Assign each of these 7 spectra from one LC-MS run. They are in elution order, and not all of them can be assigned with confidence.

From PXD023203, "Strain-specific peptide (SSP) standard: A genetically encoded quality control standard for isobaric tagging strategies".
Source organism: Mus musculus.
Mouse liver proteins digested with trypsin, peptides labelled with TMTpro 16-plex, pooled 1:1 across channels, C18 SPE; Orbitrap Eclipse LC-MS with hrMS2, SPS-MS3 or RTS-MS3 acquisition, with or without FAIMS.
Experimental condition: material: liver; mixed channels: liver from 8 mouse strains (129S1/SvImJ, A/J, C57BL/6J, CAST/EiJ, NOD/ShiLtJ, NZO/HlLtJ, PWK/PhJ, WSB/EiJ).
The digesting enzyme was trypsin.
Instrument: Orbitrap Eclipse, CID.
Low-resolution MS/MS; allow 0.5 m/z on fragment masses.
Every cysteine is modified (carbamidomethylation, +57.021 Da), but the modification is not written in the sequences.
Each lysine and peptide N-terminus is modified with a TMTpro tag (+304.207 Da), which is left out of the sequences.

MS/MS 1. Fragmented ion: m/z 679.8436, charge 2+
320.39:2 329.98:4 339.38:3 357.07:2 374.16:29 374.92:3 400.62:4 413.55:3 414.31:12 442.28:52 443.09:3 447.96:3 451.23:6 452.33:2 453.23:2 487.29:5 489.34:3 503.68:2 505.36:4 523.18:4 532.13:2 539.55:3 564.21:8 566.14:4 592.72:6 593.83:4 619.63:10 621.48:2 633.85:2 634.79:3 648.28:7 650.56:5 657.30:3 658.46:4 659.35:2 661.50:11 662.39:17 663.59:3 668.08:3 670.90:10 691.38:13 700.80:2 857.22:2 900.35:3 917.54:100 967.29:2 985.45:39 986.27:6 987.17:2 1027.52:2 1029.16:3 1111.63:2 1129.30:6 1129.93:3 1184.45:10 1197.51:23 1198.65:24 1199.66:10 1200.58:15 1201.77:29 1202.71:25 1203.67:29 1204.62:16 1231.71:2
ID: HPEMADQAR
Estimated probability: 99%
Annotated peaks:
| m/z | ion |
|---|---|
| 917.54 | y8 |
| 442.28 | b1 |
| 985.45 | b6 |
| 374.16 | y3 |
| 691.38 | y6 |
| 414.31 | a1 |
| 670.90 | prec-H2O++ |
| 1184.45 | b8 |
| 986.27 | b6 M+1 |
| 900.35 | y8-NH3 |
| 489.34 | y4 |
| 443.09 | b1 M+1 |

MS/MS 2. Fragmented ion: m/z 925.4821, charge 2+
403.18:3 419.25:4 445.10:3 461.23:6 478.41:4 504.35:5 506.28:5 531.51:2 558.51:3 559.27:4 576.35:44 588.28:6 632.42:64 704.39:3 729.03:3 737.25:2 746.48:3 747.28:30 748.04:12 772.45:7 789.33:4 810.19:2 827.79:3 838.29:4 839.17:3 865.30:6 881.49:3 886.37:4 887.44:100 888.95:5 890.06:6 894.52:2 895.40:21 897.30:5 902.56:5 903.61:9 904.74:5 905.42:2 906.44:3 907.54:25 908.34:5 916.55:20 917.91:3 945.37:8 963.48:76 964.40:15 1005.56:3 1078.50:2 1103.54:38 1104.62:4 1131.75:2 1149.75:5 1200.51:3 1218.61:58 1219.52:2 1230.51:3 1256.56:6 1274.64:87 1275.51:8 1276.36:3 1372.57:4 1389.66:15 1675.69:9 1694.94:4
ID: RDPVDTDDTATALR
Estimated probability: 99%
Organism: Mus musculus
Annotated peaks:
| m/z | ion |
|---|---|
| 887.44 | b5 |
| 1274.64 | y12 |
| 963.48 | y9 |
| 632.42 | y6 |
| 1218.61 | b8 |
| 576.35 | b2 |
| 1103.54 | b7 |
| 747.28 | y7 |
| 916.55 | prec-H2O++ |
| 964.40 | y9 M+1 |
| 1389.66 | y13 |
| 1675.69 | b13 |
| 1275.51 | y12 M+1 |
| 945.37 | y9-H2O |
| 772.45 | b4 |
| 1256.56 | y12-H2O |
| 461.23 | b1 |
| 1104.62 | b7 M+1 |
| 559.27 | b2-NH3 |
| 1200.51 | b8-H2O |
| 1219.52 | b8 M+1 |
| 1078.50 | y10 |

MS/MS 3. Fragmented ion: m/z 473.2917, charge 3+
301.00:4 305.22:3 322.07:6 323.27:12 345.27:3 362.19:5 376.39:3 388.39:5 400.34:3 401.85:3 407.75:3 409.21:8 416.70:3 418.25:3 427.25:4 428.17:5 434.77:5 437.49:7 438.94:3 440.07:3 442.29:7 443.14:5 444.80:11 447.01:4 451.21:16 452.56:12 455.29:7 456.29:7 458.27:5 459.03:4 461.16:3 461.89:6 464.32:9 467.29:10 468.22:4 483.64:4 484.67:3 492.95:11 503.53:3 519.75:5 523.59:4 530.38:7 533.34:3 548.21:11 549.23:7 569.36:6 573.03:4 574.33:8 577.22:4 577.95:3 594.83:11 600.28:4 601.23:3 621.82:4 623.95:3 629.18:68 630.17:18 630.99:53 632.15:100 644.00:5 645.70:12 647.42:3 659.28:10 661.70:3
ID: none found

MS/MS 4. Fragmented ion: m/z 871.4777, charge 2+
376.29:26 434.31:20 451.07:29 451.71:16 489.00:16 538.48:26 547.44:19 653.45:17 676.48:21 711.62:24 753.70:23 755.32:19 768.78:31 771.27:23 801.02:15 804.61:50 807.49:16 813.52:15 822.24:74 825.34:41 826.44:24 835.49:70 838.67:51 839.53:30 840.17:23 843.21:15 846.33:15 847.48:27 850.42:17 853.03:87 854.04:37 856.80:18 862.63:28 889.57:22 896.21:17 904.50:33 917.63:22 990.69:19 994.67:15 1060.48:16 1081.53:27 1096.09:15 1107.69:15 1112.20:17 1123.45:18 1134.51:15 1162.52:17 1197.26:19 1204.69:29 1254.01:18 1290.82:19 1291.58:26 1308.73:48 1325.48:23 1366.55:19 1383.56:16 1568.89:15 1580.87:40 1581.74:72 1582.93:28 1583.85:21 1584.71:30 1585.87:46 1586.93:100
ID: ELEQIGDDSK
Estimated probability: 99%
Organism: Mus musculus
Annotated peaks:
| m/z | ion |
|---|---|
| 804.61 | b4 |
| 1308.73 | y9 |
| 825.34 | y5 |
| 1204.69 | b8 |
| 862.63 | prec-H2O++ |
| 538.48 | y2 |
| 1291.58 | b9 |
| 826.44 | y5 M+1 |
| 917.63 | b5 |
| 676.48 | b3 |
| 434.31 | b1 |
| 1290.82 | y9-H2O |
| 547.44 | b2 |
| 653.45 | y3 |
| 807.49 | y5-H2O |

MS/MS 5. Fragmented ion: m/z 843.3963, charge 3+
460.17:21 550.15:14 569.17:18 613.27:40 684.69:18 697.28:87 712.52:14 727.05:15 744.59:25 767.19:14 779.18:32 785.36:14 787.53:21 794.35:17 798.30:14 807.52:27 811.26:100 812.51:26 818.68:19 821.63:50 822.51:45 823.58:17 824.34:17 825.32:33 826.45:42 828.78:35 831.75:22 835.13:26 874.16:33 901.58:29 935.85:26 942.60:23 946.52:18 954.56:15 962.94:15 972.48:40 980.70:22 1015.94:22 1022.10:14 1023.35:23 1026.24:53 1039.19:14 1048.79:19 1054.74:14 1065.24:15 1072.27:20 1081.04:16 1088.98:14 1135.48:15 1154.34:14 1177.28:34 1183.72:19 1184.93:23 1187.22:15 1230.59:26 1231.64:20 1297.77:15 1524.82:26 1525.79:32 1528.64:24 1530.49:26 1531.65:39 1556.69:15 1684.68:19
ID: TYGCSPEMYYQPTSVGEVR
Estimated probability: 90%
Organism: Mus musculus
Annotated peaks:
| m/z | ion |
|---|---|
| 697.28 | b9++ |
| 1026.24 | b15-H2O++ |
| 826.45 | y8-H2O |
| 972.48 | y9 |
| 828.78 | y14++ |
| 1177.28 | b18++ |
| 779.18 | b10++ |
| 1230.59 | b8 |
| 980.70 | y17++ |
| 460.17 | y4 |
| 1231.64 | b8 M+1 |
| 1684.68 | b11 |
| 569.17 | b2 |
| 1556.69 | b10 |
| 1135.48 | y10 |
| 1054.74 | b16-H2O++ |

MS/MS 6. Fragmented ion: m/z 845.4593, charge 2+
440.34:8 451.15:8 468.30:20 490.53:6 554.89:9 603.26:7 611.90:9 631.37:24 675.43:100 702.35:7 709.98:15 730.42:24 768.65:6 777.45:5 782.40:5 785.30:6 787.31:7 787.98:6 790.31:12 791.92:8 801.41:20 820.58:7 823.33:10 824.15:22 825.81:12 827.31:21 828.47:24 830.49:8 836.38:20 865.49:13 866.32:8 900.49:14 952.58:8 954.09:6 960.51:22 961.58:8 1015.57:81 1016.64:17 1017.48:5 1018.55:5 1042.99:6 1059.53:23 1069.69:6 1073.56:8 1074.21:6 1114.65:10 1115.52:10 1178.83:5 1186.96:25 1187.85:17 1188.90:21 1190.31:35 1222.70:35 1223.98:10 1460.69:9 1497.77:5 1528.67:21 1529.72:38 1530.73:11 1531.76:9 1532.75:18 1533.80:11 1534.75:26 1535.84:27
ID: YYVGIDVGTGSVR
Estimated probability: 99%
Organism: Mus musculus
Annotated peaks:
| m/z | ion |
|---|---|
| 675.43 | y7 |
| 1015.57 | b6 |
| 1222.70 | y12 |
| 730.42 | b3 |
| 631.37 | b2 |
| 1059.53 | y11 |
| 960.51 | y10 |
| 836.38 | prec-H2O++ |
| 468.30 | b1 |
| 1016.64 | b6 M+1 |
| 900.49 | b5 |
| 790.31 | y8 |
| 1114.65 | b7 |
| 611.90 | y12++ |
| 961.58 | y10 M+1 |
| 440.34 | a1 |
| 787.31 | b4 |
| 702.35 | a3 |
| 1497.77 | b12-H2O |

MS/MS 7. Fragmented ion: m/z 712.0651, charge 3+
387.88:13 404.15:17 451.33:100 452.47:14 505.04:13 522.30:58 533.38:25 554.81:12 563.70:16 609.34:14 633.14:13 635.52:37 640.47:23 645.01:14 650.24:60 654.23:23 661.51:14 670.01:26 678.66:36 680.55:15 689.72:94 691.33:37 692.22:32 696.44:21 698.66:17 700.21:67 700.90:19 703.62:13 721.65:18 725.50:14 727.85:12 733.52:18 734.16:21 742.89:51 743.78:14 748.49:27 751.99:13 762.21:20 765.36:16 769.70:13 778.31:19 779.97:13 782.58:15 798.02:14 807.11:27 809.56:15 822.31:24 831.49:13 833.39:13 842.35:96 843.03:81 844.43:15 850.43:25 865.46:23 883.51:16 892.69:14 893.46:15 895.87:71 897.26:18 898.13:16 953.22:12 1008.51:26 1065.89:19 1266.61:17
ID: VFVTSGLGGM(+15.99)SGAQAK
Estimated probability: 99%
Organism: Mus musculus
Annotated peaks:
| m/z | ion |
|---|---|
| 451.33 | y1 |
| 842.35 | b15++ |
| 650.24 | y3 or b3 |
| 522.30 | y2 |
| 742.89 | y13++ or b13++ |
| 635.52 | b10++ |
| 678.66 | b11++ |
| 807.11 | b14++ |
| 1008.51 | b7 |
| 670.01 | b11-H2O++ |
| 533.38 | b8++ or b2-H2O |
| 865.46 | y6 |
| 778.31 | y5 |
| 404.15 | b1 |
| 563.70 | y9++ |
| 452.47 | y1 M+1 |
| 798.02 | b14-H2O++ |